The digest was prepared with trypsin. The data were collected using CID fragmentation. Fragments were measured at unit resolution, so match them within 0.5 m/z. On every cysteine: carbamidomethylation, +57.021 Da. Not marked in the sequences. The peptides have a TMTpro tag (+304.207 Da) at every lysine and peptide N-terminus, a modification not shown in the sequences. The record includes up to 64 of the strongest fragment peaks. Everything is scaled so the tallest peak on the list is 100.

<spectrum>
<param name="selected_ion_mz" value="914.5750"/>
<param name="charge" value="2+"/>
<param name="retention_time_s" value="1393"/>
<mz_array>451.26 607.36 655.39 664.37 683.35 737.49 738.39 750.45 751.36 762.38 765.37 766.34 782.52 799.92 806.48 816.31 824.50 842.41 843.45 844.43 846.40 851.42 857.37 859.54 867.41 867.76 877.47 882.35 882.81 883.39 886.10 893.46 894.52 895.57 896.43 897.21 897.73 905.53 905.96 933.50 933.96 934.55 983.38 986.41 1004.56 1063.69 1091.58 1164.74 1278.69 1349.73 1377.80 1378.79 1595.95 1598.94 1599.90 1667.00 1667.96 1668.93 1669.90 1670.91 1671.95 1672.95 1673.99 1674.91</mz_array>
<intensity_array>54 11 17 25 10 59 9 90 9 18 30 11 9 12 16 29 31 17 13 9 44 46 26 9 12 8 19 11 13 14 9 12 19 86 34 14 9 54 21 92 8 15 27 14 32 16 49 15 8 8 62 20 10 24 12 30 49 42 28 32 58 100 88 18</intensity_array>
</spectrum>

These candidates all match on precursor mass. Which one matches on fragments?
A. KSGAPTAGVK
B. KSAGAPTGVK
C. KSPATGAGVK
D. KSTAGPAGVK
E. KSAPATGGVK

E
Matched b and y fragment ions: 8 for A, 10 for B, 8 for C, 8 for D and 14 for E.

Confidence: 0.99
Peak annotations: y1 at 451.26, y3 at 607.36, y4 at 664.37, b1 at 737.49, b1 isotope at 738.39, y5 at 765.37, y5 isotope at 766.34, b2-H2O at 806.48, b2 at 824.50, a3 at 867.41, b3-H2O at 877.47, b3 at 895.57, b3 isotope at 896.43, p-H2O++ at 905.53, y7 at 933.50, y8 at 1004.56, b5 at 1063.69, y9 at 1091.58, b6 at 1164.74, b8 at 1278.69, b9 at 1377.80, b9 isotope at 1378.79